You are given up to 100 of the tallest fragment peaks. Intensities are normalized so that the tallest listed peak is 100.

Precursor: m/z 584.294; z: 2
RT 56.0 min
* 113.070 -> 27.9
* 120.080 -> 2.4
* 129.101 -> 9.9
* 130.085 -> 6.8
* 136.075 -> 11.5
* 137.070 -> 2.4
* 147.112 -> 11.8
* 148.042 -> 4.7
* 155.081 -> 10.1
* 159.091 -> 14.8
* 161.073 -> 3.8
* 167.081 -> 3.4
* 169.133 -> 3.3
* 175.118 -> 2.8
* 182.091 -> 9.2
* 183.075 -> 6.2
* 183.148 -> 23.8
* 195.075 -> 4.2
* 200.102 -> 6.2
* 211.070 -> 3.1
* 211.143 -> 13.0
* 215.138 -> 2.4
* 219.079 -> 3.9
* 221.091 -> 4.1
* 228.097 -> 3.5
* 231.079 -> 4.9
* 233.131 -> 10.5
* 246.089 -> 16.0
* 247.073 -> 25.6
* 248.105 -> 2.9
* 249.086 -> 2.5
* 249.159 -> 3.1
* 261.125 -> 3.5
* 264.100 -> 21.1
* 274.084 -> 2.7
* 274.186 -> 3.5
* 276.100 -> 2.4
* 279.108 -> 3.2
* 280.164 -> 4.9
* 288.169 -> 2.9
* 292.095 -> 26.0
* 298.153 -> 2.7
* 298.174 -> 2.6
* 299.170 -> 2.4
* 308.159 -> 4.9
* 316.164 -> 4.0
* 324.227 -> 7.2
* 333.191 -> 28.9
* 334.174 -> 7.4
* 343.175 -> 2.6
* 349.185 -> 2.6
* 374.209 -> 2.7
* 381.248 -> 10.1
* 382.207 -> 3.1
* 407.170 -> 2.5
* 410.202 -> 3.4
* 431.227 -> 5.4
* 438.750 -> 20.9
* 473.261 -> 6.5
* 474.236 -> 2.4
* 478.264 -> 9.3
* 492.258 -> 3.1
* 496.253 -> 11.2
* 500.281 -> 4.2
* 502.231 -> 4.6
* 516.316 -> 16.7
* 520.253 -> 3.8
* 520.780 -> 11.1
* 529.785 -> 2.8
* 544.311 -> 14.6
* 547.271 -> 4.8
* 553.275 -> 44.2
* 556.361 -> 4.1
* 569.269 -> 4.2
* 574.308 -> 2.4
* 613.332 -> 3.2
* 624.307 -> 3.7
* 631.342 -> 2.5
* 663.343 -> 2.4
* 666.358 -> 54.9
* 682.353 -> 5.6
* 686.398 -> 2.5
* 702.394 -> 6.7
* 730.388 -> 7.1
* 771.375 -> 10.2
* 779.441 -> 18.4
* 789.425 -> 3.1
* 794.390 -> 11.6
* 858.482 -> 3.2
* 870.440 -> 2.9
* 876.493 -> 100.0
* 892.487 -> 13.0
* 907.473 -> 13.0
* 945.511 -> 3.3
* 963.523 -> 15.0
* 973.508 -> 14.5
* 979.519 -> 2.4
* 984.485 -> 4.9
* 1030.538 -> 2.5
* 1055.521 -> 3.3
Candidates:
#1 (+57.02)-M(+15.99)SPILGYWK, 90%
PTMs: carbamidomethylation on the N-terminus and oxidation on M1 | Molecular formula: C55H82N12O14S | Theoretical neutral mass: 1166.5794 Da | Precursor neutral mass: 1166.573 Da | Stretches of unproven order: none
Peaks accounted for: 876.493 -> y7, 666.358 -> y5, 553.275 -> y4, 333.191 -> y2, 292.095 -> b2, 183.148 -> internal PI-28, 264.100 -> a2, 438.750 -> y7^2+, 779.441 -> y6, 963.523 -> y8, 159.091 -> imm(W), 544.311 -> internal PILGY, 211.143 -> internal PI, 147.112 -> y1, 136.075 -> imm(Y), 496.253 -> y3, 381.248 -> internal PILG, 129.101 -> y1-18, 334.174 -> internal LGY, 324.227 -> internal PIL, 730.388 -> internal PILGYW, 130.085 -> y1-17, 473.261 -> y8-18^2+, 280.164 -> internal SPI-18, 502.231 -> b4, 221.091 -> internal GY, 316.164 -> y2-17, 520.253 -> internal LGYW, 228.097 -> b2-64, 945.511 -> y8-18, 274.084 -> b2-18, 298.174 -> internal SPI, 407.170 -> internal GYW, 474.236 -> a4

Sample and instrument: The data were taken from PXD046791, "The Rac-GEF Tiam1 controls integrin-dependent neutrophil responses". This sample is of Mus musculus origin. The digest was prepared with trypsin. The instrument in this experiment was Orbitrap Fusion Lumos; ions were fragmented by HCD.